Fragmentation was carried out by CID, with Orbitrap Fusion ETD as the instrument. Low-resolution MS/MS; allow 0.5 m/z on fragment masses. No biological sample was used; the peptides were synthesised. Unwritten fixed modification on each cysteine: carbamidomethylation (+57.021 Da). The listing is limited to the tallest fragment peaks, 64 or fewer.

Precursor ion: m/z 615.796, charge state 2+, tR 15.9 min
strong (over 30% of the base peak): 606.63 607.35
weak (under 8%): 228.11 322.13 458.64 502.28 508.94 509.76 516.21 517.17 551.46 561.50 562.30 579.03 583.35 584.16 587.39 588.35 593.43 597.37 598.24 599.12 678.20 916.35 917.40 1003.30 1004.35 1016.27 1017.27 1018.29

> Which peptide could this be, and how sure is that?
#1 QVSPSSEGHFR: 99%

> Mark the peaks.
322.13 [y2 +FR]; 516.21 [y4 +GH]; 916.35 [y8]; 458.64 [y8^2]; 1003.30 [y9 +S]; 502.28 [y9^2]; 606.63 [prec-H2O^2]; 917.40 [y8+i]; 1004.35 [y9+i]